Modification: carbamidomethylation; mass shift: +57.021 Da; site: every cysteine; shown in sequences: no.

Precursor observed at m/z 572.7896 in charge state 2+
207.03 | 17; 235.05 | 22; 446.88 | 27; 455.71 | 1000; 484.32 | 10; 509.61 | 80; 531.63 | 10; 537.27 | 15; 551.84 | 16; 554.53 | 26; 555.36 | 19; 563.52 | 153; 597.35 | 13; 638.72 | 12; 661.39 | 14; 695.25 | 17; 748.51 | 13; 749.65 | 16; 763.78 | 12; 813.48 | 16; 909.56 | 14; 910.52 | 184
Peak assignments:
y9: 910.52
y9²⁺: 455.71
b2: 235.05
b6: 661.39
y9-H2O²⁺: 446.88
p-H2O²⁺: 563.52
First choice: AYPSELSGGQK[+8.0142]
Match confidence: confident, 99%
Close rivals: -
Modifications: a heavy SILAC label on K11
Elemental formula: C43[13C]6H77N11[15N]2O18
Calculated mass: 1143.5652 Da
Error: -0.4 ppm
Protein's organism: Staphylococcus aureus
Residues whose order the peaks leave open: A1-Y2, P3-L6, S7-K11

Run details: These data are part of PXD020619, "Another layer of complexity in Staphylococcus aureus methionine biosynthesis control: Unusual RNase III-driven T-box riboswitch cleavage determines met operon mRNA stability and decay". Source organism: Staphylococcus aureus subsp. aureus str. Newman. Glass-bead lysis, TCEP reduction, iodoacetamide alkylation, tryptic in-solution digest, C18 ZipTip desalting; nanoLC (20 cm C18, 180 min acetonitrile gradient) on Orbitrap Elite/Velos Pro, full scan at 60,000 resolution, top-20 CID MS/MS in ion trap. The sample was digested using trypsin. Low-resolution MS/MS; allow 0.5 m/z on fragment masses.